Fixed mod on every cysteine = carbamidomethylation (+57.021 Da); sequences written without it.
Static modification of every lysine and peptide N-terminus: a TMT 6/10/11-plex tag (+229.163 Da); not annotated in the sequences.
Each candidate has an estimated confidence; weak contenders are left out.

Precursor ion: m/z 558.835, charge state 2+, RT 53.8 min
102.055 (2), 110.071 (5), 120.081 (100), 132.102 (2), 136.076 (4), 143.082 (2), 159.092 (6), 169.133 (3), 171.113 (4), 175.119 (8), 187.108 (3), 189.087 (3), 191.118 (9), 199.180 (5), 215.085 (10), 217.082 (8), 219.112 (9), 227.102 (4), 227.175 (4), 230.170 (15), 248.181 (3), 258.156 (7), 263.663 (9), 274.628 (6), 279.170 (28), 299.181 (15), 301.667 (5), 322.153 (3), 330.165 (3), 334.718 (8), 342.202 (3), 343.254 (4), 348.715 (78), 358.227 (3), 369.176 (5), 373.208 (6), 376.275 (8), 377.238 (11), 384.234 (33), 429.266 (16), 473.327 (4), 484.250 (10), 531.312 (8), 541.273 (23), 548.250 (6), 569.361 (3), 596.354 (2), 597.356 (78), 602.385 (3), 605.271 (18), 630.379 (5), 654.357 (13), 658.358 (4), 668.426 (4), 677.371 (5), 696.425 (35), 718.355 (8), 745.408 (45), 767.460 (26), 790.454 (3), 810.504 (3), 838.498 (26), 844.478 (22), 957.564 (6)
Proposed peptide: GAAPAVAAFL
Reliability: 0.99
Share of listed intensity explained: 42% | Bond coverage: 7 of 9 | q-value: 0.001 | Species: Oceanidesulfovibrio marinus | Peptide ends: one end was not made by the enzyme
Ions assigned:
- 132.102: y1 +L
- 279.170: y2 +F
- 358.227: b2 +GA
- 429.266: b3 +A
- 597.356: b5 +PA
- 696.425: b6 +V
- 767.460: b7 +A
- 838.498: b8 +A
- 569.361: a5
- 668.426: a6
- 810.504: a8
- 120.081: imm(F)
- 230.170: cleaved tag

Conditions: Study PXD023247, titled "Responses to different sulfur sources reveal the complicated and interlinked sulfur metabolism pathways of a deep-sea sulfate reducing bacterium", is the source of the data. The sample comes from Oceanidesulfovibrio marinus. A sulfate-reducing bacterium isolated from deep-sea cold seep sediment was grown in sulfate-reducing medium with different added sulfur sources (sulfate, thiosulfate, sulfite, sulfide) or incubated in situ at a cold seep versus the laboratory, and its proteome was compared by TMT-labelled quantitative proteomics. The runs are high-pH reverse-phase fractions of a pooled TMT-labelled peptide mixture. The sample: run type: fraction series; strain: CS1; material: cells. The peptides result from digestion with trypsin. Note that the data were acquired on Q Exactive Plus with HCD fragmentation.